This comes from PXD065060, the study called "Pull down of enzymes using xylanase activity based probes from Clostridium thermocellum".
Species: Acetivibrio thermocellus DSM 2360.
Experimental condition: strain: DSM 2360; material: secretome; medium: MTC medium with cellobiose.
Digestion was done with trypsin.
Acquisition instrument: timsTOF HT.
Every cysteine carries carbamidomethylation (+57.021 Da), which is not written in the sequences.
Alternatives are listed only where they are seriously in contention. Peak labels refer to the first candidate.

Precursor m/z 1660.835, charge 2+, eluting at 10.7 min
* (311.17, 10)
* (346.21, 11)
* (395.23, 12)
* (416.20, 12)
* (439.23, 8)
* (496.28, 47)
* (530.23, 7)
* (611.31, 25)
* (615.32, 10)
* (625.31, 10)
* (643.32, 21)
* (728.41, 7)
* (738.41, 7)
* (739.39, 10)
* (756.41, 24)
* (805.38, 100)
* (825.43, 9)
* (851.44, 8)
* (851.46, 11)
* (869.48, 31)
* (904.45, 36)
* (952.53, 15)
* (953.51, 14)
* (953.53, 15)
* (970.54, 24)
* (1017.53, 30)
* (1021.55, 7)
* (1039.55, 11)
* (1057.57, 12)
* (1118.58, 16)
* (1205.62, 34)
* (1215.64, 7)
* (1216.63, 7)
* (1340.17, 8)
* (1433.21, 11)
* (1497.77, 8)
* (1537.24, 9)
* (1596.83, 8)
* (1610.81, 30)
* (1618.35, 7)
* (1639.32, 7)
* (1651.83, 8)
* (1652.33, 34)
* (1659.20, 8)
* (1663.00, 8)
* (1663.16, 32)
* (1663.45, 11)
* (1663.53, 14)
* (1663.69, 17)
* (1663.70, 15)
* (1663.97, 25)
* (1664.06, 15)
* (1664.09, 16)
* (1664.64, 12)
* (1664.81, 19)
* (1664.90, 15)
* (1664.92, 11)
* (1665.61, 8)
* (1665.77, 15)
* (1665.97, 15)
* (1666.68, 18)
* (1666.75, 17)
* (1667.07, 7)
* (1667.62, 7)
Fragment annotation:
395.23 y3+ +FTK
496.28 y4+ +T
611.31 y5+ +D
805.38 y7+ +GH
904.45 y8+ +V
1017.53 y9+ +L
1118.58 y10+ +T
1205.62 y11+ +S
643.32 b5+
756.41 b6+ +L
869.48 b7+ +L
970.54 b8+ +T
1057.57 b9+ +S
1215.64 b11+ +GT
1537.24 b27++
311.17 b3-H2O+
439.23 b4-H2O+
625.31 b5-H2O+
739.39 b6-NH3+
952.53 b8-H2O+
953.51 b8-NH3+
1039.55 b9-H2O+
615.32 a5+
728.41 a6+
1651.83 precursor-H2O++
1652.33 precursor-NH3++
416.20 internal TQW
530.23 internal NTQW
953.53 b8-H2O+ 13C
Ranking:
* INTQWLLTSGTTEANAWK(succ)STLVGHDTFTK (confidence 90%)
Mods: succinylation on K18 | Elemental formula: C148H226N38O49 | Calculated monoisotopic mass: 3319.6361 Da | Bond coverage: 15 of 28 | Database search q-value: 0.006 | From protein: Streptavidin (P22629) | Residues: 128-156 | Species: Streptomyces avidinii | Precursor neutral mass: 3319.655 Da | Order not shown by the fragments: I1-W5, G10-T11, T12-K18, G23-H24, T28-K29